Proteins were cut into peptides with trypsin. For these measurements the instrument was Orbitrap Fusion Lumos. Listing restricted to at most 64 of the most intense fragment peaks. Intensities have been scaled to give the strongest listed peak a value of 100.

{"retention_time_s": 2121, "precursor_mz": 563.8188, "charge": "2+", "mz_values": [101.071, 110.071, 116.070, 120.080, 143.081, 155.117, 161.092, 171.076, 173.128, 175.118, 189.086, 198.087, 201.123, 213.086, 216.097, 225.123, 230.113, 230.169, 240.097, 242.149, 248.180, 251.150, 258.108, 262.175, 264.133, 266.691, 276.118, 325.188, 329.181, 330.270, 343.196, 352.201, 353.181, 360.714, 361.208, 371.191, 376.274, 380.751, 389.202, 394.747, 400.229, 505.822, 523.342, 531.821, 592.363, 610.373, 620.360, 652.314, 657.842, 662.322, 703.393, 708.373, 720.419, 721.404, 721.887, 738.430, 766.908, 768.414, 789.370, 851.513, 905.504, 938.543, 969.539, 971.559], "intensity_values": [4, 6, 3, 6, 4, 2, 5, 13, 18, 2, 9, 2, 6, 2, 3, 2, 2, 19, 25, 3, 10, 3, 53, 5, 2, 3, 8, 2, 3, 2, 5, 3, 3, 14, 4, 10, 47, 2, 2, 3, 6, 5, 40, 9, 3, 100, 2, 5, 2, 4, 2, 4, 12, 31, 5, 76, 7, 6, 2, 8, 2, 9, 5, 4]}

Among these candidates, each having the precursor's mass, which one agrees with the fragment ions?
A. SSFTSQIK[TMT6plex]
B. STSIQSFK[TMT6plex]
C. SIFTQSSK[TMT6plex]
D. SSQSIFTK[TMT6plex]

B

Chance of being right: 99%
Ions assigned: 101.071 -> imm Q, 120.080 -> imm F, 161.092 -> a2, 171.076 -> b2-18, 173.128 -> internal-SI-28, 189.086 -> b2, 198.087 -> internal-QS-18, 201.123 -> internal-SI, 216.097 -> internal-QS, 230.169 -> whole tag, 242.149 -> internal-IQ, 258.108 -> b3-18, 276.118 -> b3, 329.181 -> internal-SIQ, 360.714 -> y4-18^2+, 361.208 -> y4-17^2+, 371.191 -> b4-18, 376.274 -> y1, 389.202 -> b4, 523.342 -> y2, 592.363 -> y3-18, 610.373 -> y3, 720.419 -> y4-18, 721.404 -> y4-17, 738.430 -> y4, 851.513 -> y5, 938.543 -> y6